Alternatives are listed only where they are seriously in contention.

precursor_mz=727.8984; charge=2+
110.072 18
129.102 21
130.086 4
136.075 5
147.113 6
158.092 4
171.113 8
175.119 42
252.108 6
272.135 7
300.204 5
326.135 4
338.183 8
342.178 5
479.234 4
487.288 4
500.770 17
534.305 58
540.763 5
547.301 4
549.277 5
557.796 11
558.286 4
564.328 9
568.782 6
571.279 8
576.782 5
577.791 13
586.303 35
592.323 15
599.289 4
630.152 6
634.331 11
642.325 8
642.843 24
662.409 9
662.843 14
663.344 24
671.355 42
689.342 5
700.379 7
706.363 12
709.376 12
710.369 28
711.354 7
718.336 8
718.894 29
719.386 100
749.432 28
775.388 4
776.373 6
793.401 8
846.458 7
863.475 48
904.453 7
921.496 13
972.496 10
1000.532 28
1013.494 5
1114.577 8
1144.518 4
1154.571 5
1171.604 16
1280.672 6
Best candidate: IGIGNHNSKPVYR [0.99]
Formula: C64H103N21O18 | Monoisotopic mass: 1453.7790 Da | Mass error: +2.2 ppm | Intensity explained: 76% | Bond coverage: 11 of 12 | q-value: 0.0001 | Species: Homo sapiens | Order not fixed by the main ion series: P10-V11
Matched peaks:
mz,ion
110.07,immonium H
136.08,immonium Y
158.09,y1-NH3
171.11,b2
175.12,y1
252.11,NH internal
338.18,y2
342.18,GIGN internal
500.77,y8²⁺
534.31,y4
549.28,y9-NH3²⁺
557.80,y9²⁺
564.33,a6
577.79,y10-NH3²⁺
586.30,y10²⁺
592.32,b6
634.33,y11-NH3²⁺
642.84,y11²⁺
662.41,y5
662.84,y12-NH3²⁺
671.36,y12²⁺
689.34,b7-NH3
706.36,b7
718.89,precursor-H2O²⁺
719.39,precursor-NH3²⁺
749.43,y6
775.39,b8-H2O
776.37,b8-NH3
793.40,b8
846.46,y7-NH3
863.48,y7
921.50,b9
1000.53,y8
1114.58,y9
1154.57,y10-NH3
1171.60,y10
1280.67,b12

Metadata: The sample was prepared from Homo sapiens. Experimental condition: material: anti-Flag immunoprecipitate from whole-cell lysate; extract: Flag affinity pull-down, SDS-PAGE gel bands. The protein sample was treated with trypsin for digestion. Setup: Q Exactive HF, HCD.